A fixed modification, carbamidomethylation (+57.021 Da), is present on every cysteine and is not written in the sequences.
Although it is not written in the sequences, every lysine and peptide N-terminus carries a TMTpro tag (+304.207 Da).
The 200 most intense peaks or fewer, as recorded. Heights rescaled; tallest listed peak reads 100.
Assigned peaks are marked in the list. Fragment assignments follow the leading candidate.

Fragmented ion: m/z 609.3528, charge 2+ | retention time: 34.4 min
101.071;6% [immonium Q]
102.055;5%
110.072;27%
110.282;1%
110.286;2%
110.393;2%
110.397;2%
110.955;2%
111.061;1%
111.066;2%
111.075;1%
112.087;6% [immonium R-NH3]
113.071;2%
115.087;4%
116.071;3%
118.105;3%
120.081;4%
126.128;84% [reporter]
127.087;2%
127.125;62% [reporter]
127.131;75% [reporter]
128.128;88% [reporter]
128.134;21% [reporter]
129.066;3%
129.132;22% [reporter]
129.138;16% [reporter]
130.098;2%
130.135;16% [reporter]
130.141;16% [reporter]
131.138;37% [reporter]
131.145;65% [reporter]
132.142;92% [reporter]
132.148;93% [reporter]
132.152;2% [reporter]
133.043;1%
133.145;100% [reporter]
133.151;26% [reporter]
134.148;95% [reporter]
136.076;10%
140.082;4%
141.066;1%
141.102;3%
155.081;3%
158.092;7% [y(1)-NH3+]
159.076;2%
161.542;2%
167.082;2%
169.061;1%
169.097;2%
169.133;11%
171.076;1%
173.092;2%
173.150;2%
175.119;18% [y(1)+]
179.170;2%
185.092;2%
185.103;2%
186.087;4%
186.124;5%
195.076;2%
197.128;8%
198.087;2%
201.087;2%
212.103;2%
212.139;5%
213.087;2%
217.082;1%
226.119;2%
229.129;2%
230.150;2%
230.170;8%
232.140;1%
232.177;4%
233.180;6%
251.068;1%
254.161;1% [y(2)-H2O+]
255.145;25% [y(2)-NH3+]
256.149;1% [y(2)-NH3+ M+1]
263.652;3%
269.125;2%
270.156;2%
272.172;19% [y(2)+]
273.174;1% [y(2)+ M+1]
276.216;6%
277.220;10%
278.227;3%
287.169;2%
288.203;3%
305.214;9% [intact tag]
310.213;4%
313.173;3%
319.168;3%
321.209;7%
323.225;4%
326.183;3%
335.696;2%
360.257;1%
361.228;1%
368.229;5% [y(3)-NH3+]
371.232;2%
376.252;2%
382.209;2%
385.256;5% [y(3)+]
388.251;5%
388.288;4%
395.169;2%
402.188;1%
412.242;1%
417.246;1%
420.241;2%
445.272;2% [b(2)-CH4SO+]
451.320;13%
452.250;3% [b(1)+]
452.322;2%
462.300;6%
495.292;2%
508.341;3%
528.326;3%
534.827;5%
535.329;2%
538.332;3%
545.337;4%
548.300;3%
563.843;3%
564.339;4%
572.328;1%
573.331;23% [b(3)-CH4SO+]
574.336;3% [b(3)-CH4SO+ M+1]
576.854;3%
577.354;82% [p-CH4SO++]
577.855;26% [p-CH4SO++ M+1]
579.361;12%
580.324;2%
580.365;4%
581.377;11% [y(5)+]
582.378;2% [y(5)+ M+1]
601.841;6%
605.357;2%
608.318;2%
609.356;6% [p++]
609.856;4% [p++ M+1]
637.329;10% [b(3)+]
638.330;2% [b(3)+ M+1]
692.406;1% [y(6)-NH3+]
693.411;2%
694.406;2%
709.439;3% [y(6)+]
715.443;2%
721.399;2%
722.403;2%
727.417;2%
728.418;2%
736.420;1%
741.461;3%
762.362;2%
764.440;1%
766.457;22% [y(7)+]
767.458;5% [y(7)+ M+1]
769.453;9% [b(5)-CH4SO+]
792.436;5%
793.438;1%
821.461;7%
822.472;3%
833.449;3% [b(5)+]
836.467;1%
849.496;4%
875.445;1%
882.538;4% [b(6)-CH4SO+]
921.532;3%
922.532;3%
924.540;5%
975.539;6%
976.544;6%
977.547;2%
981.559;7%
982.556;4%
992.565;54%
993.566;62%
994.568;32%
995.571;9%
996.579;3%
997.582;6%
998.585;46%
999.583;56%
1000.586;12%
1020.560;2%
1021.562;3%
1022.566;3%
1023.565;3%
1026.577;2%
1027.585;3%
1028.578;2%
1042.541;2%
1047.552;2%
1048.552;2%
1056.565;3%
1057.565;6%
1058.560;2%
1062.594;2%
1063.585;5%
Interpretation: M[Oxidation]GQPVLPR [secure, 99%]
Mods: oxidation on M1
Bonds covered: 6 of 7
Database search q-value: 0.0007
Observed mass: 1216.691 Da
Residues the ladder does not order: P4-V5

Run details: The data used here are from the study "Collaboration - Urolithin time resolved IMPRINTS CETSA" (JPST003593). Organism of origin: Homo sapiens. Conditions of this sample: strain: HEK293; material: cells; fraction: 8. The protease here was trypsin. Measured on Q Exactive (HCD).